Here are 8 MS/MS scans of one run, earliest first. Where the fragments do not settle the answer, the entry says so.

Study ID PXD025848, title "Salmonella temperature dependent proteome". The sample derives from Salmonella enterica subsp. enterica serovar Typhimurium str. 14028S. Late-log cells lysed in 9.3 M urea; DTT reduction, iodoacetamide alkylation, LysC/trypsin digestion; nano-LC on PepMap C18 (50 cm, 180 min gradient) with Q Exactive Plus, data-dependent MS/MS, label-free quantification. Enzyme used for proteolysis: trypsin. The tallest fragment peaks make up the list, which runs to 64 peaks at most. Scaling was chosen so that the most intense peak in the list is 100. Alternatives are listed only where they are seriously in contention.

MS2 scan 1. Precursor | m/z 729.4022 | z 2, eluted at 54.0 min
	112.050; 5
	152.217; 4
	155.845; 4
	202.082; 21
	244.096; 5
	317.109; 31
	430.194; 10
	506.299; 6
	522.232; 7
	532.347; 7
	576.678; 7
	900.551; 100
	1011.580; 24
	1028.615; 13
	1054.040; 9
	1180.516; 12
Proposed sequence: NSDIQPTVASLKGK, 90%
Marked peaks: 532.347 (y5), 900.551 (y9), 1028.615 (y10), 202.082 (b2), 317.109 (b3), 430.194 (b4), 1011.580 (y10-NH3), 506.299 (y10-NH3++)

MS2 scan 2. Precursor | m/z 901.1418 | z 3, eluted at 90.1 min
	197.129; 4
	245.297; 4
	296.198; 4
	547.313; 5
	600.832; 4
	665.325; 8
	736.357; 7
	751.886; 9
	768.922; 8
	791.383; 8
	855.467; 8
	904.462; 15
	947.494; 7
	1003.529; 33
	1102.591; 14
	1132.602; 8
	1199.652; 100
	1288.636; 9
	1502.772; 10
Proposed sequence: AAYSSGKPAIGVGAGNTPVVIDETADIK, 90%
Marked peaks: 547.313 (y5), 791.383 (y7), 904.462 (y8), 1199.652 (y11), 665.325 (b7), 1003.529 (b11), 1102.591 (b12), 1502.772 (b17), 751.886 (b17++), 947.494 (b21-NH3++), 197.129 (int. PV), 296.198 (int. PVV)

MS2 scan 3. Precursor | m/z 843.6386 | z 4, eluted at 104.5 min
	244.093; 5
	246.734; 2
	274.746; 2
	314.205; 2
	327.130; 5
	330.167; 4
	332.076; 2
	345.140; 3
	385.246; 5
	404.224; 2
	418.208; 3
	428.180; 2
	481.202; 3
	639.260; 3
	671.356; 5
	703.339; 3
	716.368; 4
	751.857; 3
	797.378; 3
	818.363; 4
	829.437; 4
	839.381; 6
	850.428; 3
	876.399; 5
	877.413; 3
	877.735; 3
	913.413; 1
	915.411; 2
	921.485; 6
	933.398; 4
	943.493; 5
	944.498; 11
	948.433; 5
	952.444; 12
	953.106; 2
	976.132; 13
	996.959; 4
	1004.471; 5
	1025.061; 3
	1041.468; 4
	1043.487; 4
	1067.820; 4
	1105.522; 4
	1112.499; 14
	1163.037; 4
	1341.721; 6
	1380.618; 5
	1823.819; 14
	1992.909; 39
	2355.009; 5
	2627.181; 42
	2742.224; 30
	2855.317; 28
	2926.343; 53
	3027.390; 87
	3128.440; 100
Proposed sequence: DGATTAIDFREMAPAGATRDMFLDDQGNADAK, 90%
Marked peaks: 703.339 (y7), 818.363 (y8), 933.398 (y9), 948.433 (y18++), 1992.909 (y19), 996.959 (y19++), 2627.181 (y24), 876.399 (y24+++), 2742.224 (y25), 2855.317 (y26), 952.444 (y26+++), 2926.343 (y27), 976.132 (y27+++), 3027.390 (y28), 3128.440 (y29), 1043.487 (y29+++), 244.093 (b3), 345.140 (b4), 327.130 (b4-H2O), 428.180 (b5-H2O), 839.381 (precursor-NH3++++)
Probable second peptide in the scan: SILAVTNEPDVDQTVVQQAVQDR/3 at m/z 842.43, with 314.205 (b3), 385.246 (b4), 418.208 (y3), 716.368 (y6), 943.493 (y8)

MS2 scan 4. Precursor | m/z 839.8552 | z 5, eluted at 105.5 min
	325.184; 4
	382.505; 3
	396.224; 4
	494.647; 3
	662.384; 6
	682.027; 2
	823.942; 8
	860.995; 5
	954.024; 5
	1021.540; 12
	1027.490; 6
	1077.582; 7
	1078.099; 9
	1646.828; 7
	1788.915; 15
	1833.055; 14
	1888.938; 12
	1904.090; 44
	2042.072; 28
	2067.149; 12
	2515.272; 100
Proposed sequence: IQVSPTKPLATQRDLALAYSPGVAAPC(cam)LEIEKDPLAAYK, 60%
Marked peaks: 662.384 (y6), 1646.828 (y14), 823.942 (y14++), 1788.915 (y16), 2042.072 (y19), 1021.540 (y19++), 1833.055 (b17), 1904.090 (b18), 2067.149 (b19), 1077.582 (b20++), 325.184 (int. PGVA), 396.224 (int. PGVAA)

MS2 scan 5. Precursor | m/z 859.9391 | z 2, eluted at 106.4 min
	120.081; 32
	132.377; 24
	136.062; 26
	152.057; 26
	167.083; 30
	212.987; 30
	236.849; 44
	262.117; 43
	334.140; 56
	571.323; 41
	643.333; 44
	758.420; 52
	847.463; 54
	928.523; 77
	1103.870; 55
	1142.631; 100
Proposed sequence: FNESVDVAVNLGIDAR, 90%
Marked peaks: 758.420 (y7), 928.523 (y9), 1142.631 (y11), 262.117 (b2), 120.081 (immonium F)

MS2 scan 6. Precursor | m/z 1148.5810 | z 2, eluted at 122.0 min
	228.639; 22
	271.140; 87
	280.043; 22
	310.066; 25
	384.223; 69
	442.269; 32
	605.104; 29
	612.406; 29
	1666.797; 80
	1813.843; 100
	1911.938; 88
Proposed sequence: NGVLVFSGDYFLDEQGLPTPK, 90%
Marked peaks: 442.269 (y4), 1666.797 (y15), 1813.843 (y16), 271.140 (b3), 384.223 (b4)

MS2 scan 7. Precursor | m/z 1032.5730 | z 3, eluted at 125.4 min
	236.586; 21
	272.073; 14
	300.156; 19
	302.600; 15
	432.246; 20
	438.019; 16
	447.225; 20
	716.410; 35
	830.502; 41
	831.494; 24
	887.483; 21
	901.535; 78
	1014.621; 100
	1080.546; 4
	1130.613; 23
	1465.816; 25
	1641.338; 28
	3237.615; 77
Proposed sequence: LGEFIGVPHVLTTTSGSSANLLALTALTSPK, 90%
Marked peaks: 432.246 (y4), 830.502 (y8), 901.535 (y9), 1014.621 (y10), 300.156 (b3), 447.225 (b4), 1465.816 (b14)

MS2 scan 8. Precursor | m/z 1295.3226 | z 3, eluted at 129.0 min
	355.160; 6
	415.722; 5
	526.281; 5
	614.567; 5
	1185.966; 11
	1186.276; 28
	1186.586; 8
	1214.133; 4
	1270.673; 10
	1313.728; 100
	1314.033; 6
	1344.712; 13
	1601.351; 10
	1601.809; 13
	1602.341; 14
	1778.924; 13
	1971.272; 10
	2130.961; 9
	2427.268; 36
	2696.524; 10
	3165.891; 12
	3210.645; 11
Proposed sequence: EAGAPEGAWTNLFISSDQVANIIADPRVQGAALTGSEK, 60%
Marked peaks: 1313.728 (y13), 2427.268 (y24), 1214.133 (y24++), 1270.673 (y25++), 1601.351 (y30++)